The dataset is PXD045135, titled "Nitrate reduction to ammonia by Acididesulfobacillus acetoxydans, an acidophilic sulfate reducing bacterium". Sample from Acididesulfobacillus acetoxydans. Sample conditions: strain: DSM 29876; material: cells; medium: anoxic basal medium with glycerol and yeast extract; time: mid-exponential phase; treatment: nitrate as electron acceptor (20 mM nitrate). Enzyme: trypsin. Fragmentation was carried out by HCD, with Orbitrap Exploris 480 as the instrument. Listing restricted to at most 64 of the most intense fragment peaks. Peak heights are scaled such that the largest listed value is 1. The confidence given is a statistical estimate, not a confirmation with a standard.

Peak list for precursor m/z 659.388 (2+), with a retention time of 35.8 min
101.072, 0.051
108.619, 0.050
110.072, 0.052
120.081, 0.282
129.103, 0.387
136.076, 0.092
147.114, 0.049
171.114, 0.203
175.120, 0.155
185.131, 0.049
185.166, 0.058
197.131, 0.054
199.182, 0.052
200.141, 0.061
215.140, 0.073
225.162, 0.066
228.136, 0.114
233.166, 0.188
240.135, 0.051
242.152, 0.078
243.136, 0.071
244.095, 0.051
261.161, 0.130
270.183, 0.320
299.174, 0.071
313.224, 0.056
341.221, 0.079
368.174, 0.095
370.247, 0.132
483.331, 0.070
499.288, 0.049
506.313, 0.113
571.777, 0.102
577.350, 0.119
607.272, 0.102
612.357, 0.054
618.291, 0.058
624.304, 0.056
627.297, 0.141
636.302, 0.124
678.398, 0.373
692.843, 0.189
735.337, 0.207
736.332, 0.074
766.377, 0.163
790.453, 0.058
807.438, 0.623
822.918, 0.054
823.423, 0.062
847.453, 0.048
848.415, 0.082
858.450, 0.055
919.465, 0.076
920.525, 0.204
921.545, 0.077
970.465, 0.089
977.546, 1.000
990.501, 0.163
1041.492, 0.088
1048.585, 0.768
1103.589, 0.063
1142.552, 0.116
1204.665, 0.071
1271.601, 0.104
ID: LGVAGLETAFLAR
ID confidence: 0.99
Modified residues: none; Molecular formula: C60H100N16O17; Theoretical neutral mass: 1316.7452 Da; Explained intensity: 56%; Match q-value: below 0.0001; Organism: Acididesulfobacillus acetoxydans; Observed mass: 1316.761 Da; Residues the ladder does not order: L1-G2, F10-A12
Fragment annotation: {"120.08": "Imm-F", "171.11": "b2", "175.12": "y1", "185.13": "LA internal", "215.14": "LE-CO internal", "228.14": "GVA internal", "233.17": "FL-CO internal", "242.15": "AGL internal", "243.14": "LE internal", "261.16": "FL internal", "270.18": "b3", "313.22": "a4", "341.22": "b4", "506.31": "y4", "577.35": "y5", "678.40": "y6", "807.44": "y7", "920.53": "y8", "977.55": "y9", "1048.59": "y10"}